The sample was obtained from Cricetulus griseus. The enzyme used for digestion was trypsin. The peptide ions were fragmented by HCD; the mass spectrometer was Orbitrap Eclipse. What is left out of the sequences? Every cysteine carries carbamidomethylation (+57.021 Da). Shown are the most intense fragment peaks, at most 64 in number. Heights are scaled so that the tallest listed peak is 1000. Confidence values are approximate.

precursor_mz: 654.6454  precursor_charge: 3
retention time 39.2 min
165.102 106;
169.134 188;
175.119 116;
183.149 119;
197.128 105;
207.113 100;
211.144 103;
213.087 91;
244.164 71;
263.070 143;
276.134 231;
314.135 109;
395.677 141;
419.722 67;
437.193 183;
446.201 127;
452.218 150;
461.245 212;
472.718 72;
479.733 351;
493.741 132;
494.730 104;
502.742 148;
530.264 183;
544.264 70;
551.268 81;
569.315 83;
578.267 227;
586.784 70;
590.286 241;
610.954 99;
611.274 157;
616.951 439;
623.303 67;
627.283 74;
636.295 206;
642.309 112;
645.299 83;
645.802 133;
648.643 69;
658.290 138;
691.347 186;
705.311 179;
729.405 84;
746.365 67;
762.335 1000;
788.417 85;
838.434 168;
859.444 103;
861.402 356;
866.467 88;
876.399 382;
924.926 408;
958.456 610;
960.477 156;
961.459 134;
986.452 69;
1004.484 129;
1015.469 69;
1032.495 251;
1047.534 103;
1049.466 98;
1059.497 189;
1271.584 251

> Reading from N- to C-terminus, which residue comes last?
R (arginine).

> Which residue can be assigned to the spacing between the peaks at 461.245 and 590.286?
The gap amounts to 129.041; the matching residue is glutamate (E) at residue mass 129.043.

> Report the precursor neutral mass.
1960.914 Da, where the mass equals 3 times (m/z − 1.00728).

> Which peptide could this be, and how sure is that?
LPNQTHPDTPVGDESQAR (prob. 99%)

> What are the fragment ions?
* 169.134 = internal PV-CO
* 175.119 = y1
* 183.149 = a2
* 197.128 = internal PV
* 211.144 = b2
* 213.087 = internal PD
* 314.135 = internal PDT
* 452.218 = b8++
* 461.245 = y4
* 479.733 = y9++
* 493.741 = b9-H2O++
* 502.742 = b9++
* 551.268 = b10++
* 578.267 = internal PNQTH
* 590.286 = y5
* 616.951 = y17+++
* 627.283 = y12-H2O++
* 636.295 = y12++
* 648.643 = precursor-H2O+++
* 691.347 = b6
* 705.311 = y6
* 762.335 = y7
* 861.402 = y8
* 876.399 = y16++
* 924.926 = y17++
* 958.456 = y9
* 1004.484 = b9
* 1059.497 = y10
* 1271.584 = y12